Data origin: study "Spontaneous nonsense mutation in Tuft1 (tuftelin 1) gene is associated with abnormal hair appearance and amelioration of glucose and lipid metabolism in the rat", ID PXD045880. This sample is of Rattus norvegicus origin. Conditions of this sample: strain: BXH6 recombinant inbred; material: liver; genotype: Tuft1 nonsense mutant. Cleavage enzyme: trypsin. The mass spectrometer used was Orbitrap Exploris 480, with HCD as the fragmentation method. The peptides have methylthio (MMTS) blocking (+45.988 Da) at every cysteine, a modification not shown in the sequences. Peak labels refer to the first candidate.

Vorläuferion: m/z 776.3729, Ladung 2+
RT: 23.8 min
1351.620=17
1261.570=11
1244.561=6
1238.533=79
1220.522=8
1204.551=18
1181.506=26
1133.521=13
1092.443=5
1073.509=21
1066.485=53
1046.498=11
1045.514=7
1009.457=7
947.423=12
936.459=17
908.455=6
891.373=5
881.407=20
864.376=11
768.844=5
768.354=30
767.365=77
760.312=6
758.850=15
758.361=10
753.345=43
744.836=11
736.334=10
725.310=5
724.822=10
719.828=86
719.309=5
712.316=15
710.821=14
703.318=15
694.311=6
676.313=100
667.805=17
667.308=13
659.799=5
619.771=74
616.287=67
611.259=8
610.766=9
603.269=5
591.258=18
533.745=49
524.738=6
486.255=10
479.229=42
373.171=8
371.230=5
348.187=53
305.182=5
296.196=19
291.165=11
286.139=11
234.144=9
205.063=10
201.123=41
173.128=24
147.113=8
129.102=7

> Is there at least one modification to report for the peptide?
Modifications to report: none.

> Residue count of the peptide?
It contains 15 residues.

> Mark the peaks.
y1 = 147.11, y2 = 234.14, y3 = 291.17, y4 = 348.19, y5 = 479.23, y6 = 616.29, y7 = 753.35, y8 = 881.41, y9 = 1009.46, y10 = 1066.49, y10^2 = 533.75, y11 = 1181.51, y11^2 = 591.26, y12 = 1238.53, y12^2 = 619.77, y13 = 1351.62, y13^2 = 676.31, y14^2 = 719.83, b2 = 201.12, b4 = 371.23, b5 = 486.26, b9 = 936.46, b10 = 1073.51, b11 = 1204.55, b12 = 1261.57, b13^2 = 659.80, b14^2 = 703.32, y1-18 = 129.10, y8-17 = 864.38, y10-18^2 = 524.74, y12-18 = 1220.52, y12-18^2 = 610.77, y12-17^2 = 611.26, y13-18^2 = 667.31, y13-17^2 = 667.81, y14-18^2 = 710.82, b3-18 = 296.20, b12-17 = 1244.56, b14-18^2 = 694.31, a2 = 173.13, a9 = 908.46, a10 = 1045.51, p-18^2 = 767.37, internal IGD = 286.14, internal SIGD = 373.17

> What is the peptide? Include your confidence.
#1 LSIGDGQQHHMGGSK, 99%